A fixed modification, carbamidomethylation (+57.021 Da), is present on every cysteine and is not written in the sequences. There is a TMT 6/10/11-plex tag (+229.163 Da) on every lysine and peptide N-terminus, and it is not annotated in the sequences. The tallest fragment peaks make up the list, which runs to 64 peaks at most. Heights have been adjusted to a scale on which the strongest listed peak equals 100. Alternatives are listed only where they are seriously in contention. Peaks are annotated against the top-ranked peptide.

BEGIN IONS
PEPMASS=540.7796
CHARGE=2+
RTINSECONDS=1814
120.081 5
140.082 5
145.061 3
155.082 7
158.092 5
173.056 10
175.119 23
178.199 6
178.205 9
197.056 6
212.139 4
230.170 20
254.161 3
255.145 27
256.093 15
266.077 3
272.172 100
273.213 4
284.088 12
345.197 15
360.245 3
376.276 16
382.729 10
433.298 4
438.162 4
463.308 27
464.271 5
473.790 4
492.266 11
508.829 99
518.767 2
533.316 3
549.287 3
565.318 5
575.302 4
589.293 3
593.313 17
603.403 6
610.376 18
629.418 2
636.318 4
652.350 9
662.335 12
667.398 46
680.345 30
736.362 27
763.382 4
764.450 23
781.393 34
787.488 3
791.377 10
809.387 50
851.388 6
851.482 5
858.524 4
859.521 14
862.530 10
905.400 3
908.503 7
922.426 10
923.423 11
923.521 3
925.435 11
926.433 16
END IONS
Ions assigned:
175.12 → y1 +R
272.17 → y2 +P
589.29 → y5 +TSE
736.36 → y6 +F
345.20 → b1 +D
492.27 → b2 +F
593.31 → b3 +T
680.35 → b4 +S
809.39 → b5 +E
158.09 → y1-NH3
254.16 → y2-H2O
255.15 → y2-NH3
575.30 → b3-H2O
662.34 → b4-H2O
791.38 → b5-H2O
464.27 → a2
565.32 → a3
652.35 → a4
781.39 → a5
120.08 → immonium F
230.17 → intact tag
Best match: DFTSEPR
Est. probability: 99%
Modified residues: only the fixed ones | Molecular formula: C44[13C]4H74N11[15N]O16 | Calculated mass: 1079.5450 Da | Error: -0.4 ppm | Share of listed intensity explained: 47% | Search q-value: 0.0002 | Observed mass: 1079.545 Da | Order not shown by the fragments: none

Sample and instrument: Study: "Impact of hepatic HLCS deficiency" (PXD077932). Sample species: Mus musculus. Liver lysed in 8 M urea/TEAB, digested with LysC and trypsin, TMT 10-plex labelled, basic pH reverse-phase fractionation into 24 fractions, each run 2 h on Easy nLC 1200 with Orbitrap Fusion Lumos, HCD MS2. Protease: trypsin. These are HCD spectra acquired on Orbitrap Fusion Lumos.